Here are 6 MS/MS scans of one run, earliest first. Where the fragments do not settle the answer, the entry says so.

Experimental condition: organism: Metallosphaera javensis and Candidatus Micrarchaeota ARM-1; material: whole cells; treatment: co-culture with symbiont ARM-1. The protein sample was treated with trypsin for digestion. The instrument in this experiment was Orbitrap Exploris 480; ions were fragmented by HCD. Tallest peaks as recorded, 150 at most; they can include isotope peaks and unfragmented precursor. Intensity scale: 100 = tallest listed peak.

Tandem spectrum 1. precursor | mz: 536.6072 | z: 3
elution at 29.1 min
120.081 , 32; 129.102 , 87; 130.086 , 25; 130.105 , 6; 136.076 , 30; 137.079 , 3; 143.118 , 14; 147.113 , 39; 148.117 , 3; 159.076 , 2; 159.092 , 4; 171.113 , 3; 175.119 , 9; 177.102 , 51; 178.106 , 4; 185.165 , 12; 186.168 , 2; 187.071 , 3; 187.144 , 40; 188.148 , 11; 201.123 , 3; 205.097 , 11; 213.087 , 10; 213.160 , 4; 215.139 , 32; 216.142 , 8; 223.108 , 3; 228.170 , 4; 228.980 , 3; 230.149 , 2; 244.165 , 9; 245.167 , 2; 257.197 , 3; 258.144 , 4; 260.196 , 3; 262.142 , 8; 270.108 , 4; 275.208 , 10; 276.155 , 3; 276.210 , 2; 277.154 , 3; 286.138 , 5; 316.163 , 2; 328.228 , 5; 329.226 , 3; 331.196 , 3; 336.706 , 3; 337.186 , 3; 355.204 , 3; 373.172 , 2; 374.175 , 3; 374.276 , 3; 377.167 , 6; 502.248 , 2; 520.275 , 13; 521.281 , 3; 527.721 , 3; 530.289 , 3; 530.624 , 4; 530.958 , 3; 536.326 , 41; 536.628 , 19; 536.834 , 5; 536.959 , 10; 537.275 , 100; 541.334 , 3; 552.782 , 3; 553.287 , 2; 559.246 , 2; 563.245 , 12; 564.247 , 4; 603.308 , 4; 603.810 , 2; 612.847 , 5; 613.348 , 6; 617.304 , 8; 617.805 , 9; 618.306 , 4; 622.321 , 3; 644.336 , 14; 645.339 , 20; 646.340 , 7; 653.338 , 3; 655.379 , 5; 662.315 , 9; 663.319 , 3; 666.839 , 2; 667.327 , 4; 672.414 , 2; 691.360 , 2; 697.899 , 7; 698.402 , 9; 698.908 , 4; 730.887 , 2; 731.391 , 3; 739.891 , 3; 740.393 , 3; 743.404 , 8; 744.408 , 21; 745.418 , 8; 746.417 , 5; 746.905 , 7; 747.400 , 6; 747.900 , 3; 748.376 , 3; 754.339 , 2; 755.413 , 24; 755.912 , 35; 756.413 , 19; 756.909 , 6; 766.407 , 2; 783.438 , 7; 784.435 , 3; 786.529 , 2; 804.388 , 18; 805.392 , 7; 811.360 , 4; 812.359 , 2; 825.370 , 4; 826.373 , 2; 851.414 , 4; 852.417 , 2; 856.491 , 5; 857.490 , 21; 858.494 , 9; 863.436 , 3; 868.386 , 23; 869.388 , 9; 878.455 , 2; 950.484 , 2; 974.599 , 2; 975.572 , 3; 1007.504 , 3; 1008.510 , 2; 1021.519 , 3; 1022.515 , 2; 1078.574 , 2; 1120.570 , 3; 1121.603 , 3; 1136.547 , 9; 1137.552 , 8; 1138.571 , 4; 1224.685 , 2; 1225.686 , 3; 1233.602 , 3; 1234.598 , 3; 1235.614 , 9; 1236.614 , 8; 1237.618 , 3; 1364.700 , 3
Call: IVK(me)GENQYVWDDK
Match probability: 65%
Other contenders: IVKGE(me)NQYVWDDK 20%
The site of the modification is ambiguous.
Ions assigned for the leading candidate:
y1-H2O 129.102
y1-NH3 130.086
y1-H2O isotope 130.105
imm. Y 136.076
imm. Y isotope 137.079
y1 147.113
y1 isotope 148.117
imm. W 159.092
a2 185.165
a2 isotope 186.168
b2 213.160
y2 262.142
y3 377.167
b5 541.334
y4 563.245
y4 isotope 564.247
b6 655.379
y5 662.315
y5 isotope 663.319
b7-NH3 766.407
b7 783.438
b7 isotope 784.435
y6 825.370
y6 isotope 826.373

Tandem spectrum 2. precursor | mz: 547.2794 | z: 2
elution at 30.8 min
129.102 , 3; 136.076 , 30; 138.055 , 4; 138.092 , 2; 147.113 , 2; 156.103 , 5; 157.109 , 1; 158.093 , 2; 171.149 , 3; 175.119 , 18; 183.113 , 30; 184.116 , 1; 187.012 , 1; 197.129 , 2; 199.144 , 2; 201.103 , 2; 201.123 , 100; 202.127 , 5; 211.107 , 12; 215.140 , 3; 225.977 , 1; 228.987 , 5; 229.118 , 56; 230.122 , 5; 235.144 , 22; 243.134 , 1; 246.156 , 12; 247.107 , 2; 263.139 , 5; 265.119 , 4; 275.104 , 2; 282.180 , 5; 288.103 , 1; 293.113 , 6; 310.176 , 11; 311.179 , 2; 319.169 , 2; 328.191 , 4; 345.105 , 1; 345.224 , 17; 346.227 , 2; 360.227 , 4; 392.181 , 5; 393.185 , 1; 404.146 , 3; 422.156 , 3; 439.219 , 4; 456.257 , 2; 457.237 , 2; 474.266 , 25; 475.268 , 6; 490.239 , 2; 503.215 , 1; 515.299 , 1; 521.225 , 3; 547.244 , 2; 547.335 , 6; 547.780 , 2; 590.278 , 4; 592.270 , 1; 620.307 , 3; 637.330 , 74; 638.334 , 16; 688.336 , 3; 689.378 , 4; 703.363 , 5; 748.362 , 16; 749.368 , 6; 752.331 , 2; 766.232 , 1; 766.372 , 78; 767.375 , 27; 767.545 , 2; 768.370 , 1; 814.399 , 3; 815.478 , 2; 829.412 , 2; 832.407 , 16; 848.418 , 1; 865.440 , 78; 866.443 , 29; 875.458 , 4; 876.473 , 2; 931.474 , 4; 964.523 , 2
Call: E(me)AIEYEVAR
Match probability: 75%
Other contenders: none
Ions assigned:
imm. Y 136.076
y1-H2O 157.109
y1-NH3 158.093
y1 175.119
EV-CO internal 201.123
EV-CO internal isotope 202.127
EV-H2O internal 211.107
IE-CO internal 215.140
EV internal 229.118
EV internal isotope 230.122
IE internal 243.134
y2 246.156
EY-CO internal 265.119
EY-H2O internal 275.104
EY internal 293.113
b3-H2O 310.176
b3-H2O isotope 311.179
y5 2+ 319.169
y3 345.224
y3 isotope 346.227
YEV internal 392.181
YEV internal isotope 393.185
EYE-H2O internal 404.146
EYE internal 422.156
b4-H2O 439.219
y4-H2O 456.257
y4 474.266
y4 isotope 475.268
EYEV internal 521.225
y5-NH3 620.307
y5 637.330
y5 isotope 638.334
y6-H2O 748.362
y6-H2O isotope 749.368
y6 766.372
y6 isotope 767.375

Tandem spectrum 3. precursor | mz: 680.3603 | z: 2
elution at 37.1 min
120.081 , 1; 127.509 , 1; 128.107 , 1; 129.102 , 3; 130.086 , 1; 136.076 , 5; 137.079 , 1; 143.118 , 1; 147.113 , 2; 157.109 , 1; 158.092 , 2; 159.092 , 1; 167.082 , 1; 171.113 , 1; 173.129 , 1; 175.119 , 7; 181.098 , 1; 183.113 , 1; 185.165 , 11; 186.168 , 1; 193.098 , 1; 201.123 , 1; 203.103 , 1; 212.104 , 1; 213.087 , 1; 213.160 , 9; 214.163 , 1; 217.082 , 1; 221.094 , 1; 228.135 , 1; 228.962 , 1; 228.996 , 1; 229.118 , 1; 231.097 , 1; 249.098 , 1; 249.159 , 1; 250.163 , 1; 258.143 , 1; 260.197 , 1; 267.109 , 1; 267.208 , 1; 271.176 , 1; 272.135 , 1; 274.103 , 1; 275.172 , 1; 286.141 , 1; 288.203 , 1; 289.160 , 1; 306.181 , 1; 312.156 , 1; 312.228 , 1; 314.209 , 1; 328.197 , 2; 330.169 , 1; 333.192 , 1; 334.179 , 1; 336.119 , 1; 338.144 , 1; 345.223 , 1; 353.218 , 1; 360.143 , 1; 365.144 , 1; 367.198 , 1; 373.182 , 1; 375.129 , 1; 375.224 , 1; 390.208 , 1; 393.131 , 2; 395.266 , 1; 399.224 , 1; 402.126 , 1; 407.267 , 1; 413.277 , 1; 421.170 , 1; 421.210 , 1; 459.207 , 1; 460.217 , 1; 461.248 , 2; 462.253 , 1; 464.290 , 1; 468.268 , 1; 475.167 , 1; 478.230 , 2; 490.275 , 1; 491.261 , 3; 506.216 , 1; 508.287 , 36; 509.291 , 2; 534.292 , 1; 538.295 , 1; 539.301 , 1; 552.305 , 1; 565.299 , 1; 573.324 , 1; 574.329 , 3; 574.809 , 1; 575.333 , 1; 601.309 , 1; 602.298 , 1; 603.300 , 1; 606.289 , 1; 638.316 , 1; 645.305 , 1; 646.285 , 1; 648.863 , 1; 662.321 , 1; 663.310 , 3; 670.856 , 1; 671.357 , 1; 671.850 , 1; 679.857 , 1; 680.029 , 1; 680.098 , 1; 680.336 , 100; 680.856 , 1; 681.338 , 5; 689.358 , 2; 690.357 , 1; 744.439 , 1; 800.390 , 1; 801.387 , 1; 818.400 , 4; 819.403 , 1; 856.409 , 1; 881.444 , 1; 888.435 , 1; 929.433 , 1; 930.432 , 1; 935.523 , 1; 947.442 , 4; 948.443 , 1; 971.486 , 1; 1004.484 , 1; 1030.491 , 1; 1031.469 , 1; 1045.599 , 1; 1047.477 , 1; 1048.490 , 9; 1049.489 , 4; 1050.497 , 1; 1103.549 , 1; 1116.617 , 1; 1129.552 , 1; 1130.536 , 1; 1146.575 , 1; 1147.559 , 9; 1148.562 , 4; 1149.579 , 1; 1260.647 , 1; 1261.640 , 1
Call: VIVTQ(deam)EDLATNR
Match probability: 99%
Other contenders: none
Formula: C57H98N16O22
Ions assigned:
y1-H2O 157.109
y1-NH3 158.092
VT-CO internal 173.129
y1 175.119
VT-H2O internal 183.113
a2 185.165
a2 isotope 186.168
VT internal 201.123
TQ(deam)-CO internal 203.103
TQ(deam)-H2O internal 213.087
b2 213.160
b2 isotope 214.163
DL internal 229.118
TQ(deam) internal 231.097
y2-NH3 272.135
y2 289.160
b3 312.228
IVT internal 314.209
TQ(deam)E internal 360.143
y3-NH3 373.182
y3 390.208
b4-H2O 395.266
b4 413.277
VTQ(deam)E internal 459.207
y4 461.248
y4 isotope 462.253
TQ(deam)ED internal 475.167
y5 574.329
y5 isotope 575.333
b6 671.357
parent-NH3 2+ 671.850
y6 689.358
y6 isotope 690.357
y7-H2O 800.390
y7-H2O isotope 801.387
y7 818.400
y7 isotope 819.403
y8-H2O 929.433
y8-H2O isotope 930.432
y8 947.442
y8 isotope 948.443
y9-NH3 1031.469
y9 1048.490
y9 isotope 1049.489
y9 2nd isotope 1050.497
y10-H2O 1129.552
y10-NH3 1130.536
y10 1147.559
y10 isotope 1148.562
y11 1260.647
y11 isotope 1261.640

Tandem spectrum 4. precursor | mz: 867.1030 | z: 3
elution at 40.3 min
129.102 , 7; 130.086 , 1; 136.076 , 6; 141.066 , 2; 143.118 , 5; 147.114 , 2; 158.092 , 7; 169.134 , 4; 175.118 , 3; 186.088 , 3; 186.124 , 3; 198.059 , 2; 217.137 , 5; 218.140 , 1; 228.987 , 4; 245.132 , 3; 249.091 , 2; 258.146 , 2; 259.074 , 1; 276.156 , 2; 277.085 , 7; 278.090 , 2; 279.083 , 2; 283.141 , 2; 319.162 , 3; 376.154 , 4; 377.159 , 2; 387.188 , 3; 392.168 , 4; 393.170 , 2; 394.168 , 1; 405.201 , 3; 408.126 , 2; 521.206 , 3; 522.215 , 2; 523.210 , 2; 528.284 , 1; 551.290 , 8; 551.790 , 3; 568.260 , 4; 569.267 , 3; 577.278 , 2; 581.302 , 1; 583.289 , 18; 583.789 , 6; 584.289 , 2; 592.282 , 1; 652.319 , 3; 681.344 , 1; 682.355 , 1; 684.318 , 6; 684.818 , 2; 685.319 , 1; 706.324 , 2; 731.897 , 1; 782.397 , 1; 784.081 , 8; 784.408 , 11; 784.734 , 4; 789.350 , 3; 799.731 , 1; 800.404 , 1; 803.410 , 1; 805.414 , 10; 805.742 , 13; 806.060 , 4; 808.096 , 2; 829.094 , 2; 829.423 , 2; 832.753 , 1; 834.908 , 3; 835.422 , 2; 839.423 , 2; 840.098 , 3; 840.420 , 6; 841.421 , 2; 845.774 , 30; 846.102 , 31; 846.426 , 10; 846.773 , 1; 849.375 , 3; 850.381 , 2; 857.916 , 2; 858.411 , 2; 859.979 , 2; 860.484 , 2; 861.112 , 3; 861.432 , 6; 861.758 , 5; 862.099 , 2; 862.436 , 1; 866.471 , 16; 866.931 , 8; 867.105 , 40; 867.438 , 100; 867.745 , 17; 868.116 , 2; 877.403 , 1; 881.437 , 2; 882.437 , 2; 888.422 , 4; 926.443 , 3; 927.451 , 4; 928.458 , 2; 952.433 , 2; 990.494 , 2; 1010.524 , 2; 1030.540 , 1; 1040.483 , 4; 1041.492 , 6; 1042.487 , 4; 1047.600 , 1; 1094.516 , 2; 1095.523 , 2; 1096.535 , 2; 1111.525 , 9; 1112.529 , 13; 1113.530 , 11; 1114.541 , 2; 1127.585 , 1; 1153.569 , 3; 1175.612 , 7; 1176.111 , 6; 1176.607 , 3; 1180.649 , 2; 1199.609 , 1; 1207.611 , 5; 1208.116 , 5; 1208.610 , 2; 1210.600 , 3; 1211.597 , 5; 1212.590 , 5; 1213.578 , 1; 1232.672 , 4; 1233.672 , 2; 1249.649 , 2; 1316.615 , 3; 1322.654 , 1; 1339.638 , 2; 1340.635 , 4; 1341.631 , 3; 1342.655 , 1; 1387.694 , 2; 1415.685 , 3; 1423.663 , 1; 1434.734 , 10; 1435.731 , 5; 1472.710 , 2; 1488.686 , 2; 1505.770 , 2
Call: NAPANLGRPILDSDAK(me)VM(ox)EEC(cam)LR
Match probability: 40%
Other contenders: none
Ions assigned:
a2 158.092
y1 175.118
b2 186.088
b3 283.141
VM(ox)E internal 376.154
VM(ox)E internal isotope 377.159
y9-CH4SO 2+ 551.290
y9-CH4SO 2+ isotope 551.790
y4 577.278
b6 581.302
y9 2+ 583.289
y9 2+ isotope 583.789
y9 2+ 2nd isotope 584.289
y11-CH4SO 2+ 652.319
y11 2+ 684.318
y11 2+ isotope 684.818
y11 2+ 2nd isotope 685.319
y5 706.324
y21 3+ 805.414
y21 3+ isotope 805.742
y22 3+ 829.094
y22 3+ isotope 829.423
parent-CH4SO 3+ 845.774
parent-CH4SO 3+ isotope 846.102
parent-H2O 3+ 861.112
parent-NH3 3+ 861.432
parent 3+ 867.105
parent 3+ isotope 867.438
y7-CH4SO 888.422
y7 952.433
y8-CH4SO 1030.540
y21-CH4SO 2+ 1175.612
y21-CH4SO 2+ isotope 1176.111
y21-CH4SO 2+ 2nd isotope 1176.607
y21 2+ 1207.611
y21 2+ isotope 1208.116
y21 2+ 2nd isotope 1208.610
b12 1232.672
b12 isotope 1233.672
b14 1434.734
b14 isotope 1435.731
b15 1505.770

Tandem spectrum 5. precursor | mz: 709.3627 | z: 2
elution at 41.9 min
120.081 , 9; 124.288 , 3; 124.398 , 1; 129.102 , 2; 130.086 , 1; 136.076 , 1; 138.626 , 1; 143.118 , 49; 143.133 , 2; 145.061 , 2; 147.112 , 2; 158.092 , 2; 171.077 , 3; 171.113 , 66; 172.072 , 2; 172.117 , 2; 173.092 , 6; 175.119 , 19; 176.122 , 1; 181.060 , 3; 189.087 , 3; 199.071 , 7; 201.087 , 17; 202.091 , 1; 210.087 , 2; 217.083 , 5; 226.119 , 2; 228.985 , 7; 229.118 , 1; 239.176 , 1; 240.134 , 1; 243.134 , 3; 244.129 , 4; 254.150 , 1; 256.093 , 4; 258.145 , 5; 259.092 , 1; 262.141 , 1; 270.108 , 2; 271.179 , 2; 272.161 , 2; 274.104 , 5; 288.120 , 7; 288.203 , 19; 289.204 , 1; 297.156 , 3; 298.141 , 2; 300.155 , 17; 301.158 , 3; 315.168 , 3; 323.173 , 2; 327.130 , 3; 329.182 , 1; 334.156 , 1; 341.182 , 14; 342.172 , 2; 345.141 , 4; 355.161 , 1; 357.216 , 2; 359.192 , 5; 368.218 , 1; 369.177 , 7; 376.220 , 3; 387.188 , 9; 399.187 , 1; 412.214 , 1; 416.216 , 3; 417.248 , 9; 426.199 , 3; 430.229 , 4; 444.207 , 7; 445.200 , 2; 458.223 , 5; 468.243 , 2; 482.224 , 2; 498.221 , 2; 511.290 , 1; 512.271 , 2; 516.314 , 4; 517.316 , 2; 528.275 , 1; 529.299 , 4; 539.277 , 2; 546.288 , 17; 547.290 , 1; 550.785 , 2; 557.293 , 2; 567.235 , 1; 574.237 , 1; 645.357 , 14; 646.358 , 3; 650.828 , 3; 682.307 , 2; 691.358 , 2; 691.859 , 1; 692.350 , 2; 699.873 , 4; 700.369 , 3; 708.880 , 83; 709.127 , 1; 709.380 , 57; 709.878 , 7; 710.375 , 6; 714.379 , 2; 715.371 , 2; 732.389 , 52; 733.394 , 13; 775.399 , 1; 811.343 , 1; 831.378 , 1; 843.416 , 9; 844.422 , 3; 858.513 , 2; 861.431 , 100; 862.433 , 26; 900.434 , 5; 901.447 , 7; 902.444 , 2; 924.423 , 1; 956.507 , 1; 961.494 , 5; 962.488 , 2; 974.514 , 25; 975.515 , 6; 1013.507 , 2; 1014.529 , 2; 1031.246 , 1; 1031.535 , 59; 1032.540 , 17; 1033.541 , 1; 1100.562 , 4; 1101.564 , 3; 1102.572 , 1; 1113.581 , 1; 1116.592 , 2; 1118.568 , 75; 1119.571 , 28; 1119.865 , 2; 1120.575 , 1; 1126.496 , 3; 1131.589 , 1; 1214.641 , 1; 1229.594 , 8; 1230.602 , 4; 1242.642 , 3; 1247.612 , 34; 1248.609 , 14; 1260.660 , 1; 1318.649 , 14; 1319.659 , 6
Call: VAESGIESAE(me)E(me)IR
Match probability: 90%
Other contenders: none
Formula: C59H100N16O24
Ions assigned:
a2 143.118
SG internal 145.061
y1-NH3 158.092
b2 171.113
b2 isotope 172.117
AE-CO internal 173.092
y1 175.119
y1 isotope 176.122
ES-CO internal 189.087
ES-H2O internal 199.071
AE internal 201.087
AE internal isotope 202.091
ES internal 217.083
SGI-H2O internal 240.134
IE internal 243.134
ESG-H2O internal 256.093
SGI internal 258.145
AES-H2O internal 270.108
y2-NH3 271.179
a3 272.161
ESG internal 274.104
AES internal 288.120
y2 288.203
y2 isotope 289.204
b3 300.155
b3 isotope 301.158
AESG internal 345.141
a4 359.192
b4-H2O 369.177
b4 387.188
a5 416.216
b5-H2O 426.199
b5 444.207
a6 529.299
b6-H2O 539.277
y10-H2O 2+ 550.785
b6 557.293
y5 645.357
y5 isotope 646.358
y12-H2O 2+ 650.828
y6-H2O 714.379
y6 732.389
y6 isotope 733.394
y7-H2O 843.416
y7-H2O isotope 844.422
y7 861.431
y7 isotope 862.433
y8-H2O 956.507
y8 974.514
y8 isotope 975.515
y9 1031.535
y9 isotope 1032.540
y9 2nd isotope 1033.541
y10-H2O 1100.562
y10-H2O isotope 1101.564
y10-H2O 2nd isotope 1102.572
y10 1118.568
y10 isotope 1119.571
y10 2nd isotope 1120.575
y11-H2O 1229.594
y11-H2O isotope 1230.602
y11 1247.612
y11 isotope 1248.609
y12 1318.649
y12 isotope 1319.659

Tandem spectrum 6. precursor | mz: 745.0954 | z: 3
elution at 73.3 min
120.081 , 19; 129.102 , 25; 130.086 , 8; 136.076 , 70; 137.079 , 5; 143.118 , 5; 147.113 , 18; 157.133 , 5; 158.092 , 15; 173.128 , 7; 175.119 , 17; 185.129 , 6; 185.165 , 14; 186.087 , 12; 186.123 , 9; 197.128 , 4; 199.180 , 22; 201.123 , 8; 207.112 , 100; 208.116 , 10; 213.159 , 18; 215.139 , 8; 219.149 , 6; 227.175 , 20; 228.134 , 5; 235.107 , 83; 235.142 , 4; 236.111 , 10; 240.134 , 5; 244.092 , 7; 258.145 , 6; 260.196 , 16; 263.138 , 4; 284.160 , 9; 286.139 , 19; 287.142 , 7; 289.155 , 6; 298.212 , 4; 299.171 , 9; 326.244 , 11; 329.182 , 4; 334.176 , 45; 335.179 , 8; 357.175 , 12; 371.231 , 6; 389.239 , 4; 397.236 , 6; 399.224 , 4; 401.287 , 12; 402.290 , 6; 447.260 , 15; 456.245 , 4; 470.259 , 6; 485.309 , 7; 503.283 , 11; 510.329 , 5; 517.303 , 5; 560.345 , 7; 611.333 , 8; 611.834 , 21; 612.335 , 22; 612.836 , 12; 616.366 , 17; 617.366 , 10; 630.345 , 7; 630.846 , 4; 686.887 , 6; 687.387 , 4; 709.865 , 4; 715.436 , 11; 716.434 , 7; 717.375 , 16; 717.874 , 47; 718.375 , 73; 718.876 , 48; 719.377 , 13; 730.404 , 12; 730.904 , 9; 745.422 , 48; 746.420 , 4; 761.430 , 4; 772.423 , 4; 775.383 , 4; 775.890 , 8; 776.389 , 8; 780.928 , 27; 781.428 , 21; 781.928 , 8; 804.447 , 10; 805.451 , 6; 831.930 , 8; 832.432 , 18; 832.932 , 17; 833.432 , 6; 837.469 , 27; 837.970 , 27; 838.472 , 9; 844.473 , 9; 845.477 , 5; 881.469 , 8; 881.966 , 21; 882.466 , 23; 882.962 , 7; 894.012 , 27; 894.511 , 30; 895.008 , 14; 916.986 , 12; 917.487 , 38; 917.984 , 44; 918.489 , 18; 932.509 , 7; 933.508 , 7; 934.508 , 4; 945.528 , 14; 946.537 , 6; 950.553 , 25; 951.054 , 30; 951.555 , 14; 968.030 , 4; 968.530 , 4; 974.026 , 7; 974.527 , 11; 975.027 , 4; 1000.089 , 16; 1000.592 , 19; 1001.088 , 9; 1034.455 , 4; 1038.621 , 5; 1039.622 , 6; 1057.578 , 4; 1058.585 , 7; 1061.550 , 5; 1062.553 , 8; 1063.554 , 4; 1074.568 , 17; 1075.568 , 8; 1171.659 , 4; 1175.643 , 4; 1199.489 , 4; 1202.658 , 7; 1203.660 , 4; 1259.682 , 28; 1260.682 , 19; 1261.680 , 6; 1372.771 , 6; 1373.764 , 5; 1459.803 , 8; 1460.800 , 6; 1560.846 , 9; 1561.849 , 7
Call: unidentified